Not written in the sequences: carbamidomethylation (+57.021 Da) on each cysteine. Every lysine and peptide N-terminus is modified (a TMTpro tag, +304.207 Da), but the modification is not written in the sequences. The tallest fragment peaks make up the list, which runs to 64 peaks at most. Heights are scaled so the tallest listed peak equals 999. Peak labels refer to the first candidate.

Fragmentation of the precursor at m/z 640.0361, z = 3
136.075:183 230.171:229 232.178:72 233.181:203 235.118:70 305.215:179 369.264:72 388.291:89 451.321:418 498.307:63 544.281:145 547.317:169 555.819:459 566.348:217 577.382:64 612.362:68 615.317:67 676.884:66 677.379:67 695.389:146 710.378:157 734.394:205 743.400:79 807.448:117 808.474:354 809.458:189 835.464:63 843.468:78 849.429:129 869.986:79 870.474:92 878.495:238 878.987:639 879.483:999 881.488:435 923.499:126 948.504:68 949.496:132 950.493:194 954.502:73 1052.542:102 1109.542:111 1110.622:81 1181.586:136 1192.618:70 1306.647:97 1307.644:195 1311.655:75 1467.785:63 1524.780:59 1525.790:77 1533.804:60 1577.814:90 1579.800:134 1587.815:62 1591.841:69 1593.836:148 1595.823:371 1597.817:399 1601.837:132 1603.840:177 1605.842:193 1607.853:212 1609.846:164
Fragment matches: 305.215 intact tag; 369.264 b1++; 451.321 y1; 498.307 b3++; 555.819 b4++; 566.348 y2; 612.362 b5++; 676.884 b6++; 677.379 y3-H2O; 695.389 y3; 734.394 b7++; 808.474 y4; 923.499 y5; 1052.542 y6; 1110.622 b4; 1181.586 y7; 1467.785 b7
Candidate: KEEDLEDK
Confidence: 99%
Could also be: n/a
Mods: only the fixed ones | Elemental formula: C65[13C]21H143N13[15N]6O28 | Theoretical neutral mass: 1917.0877 Da | Mass error: -0.6 ppm | Explained intensity: 26% | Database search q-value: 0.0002 | Species: Homo sapiens | Observed mass: 1917.086 Da | Order not shown by the fragments: none

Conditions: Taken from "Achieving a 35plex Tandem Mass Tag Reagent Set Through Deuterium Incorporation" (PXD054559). The sample was taken from Homo sapiens. Proteolysis was carried out with trypsin. Frag. method: HCD.